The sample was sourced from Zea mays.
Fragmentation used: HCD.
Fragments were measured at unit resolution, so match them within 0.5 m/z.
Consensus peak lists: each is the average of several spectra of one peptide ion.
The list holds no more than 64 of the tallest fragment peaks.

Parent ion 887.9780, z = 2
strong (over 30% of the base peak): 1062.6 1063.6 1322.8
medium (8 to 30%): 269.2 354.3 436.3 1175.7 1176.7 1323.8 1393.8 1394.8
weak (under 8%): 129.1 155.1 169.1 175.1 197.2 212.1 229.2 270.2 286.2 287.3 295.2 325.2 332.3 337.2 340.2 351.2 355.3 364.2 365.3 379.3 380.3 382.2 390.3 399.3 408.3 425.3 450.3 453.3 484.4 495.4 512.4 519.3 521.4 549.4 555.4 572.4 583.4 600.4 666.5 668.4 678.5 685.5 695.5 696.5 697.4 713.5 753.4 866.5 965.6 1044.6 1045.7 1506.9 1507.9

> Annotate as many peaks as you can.
y1 175.1 | y4 390.3 | y5 519.3 | y6 666.5 | y7 753.4 | y8 866.5 | y9 965.6 | y10 1062.6 | y11 1175.7 | y12 1322.8 | y13 1393.8 | y14 1506.9 | b2 155.1 | b3 269.2 | b4 382.2 | b5 453.3 | b6 600.4 | b7 713.5 | y10-H2O 1044.6 | b4-H2O 364.2 | b4-NH3 365.3 | b5-NH3 436.3 | b6-NH3 583.4 | b7-H2O 695.5 | b7-NH3 696.5 | a4 354.3 | a5 425.3 | a6 572.4 | b7-NH3 isotope 697.4 | y10 isotope 1063.6 | y11 isotope 1176.7 | y12 isotope 1323.8 | y13 isotope 1394.8 | y14 isotope 1507.9

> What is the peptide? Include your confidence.
  GPNLAFLPVLSFEGGTR: confident, 99%

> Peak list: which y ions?
y1, y4, y5, y6, y7, y8, y9, y10, y11, y12, y13 and y14.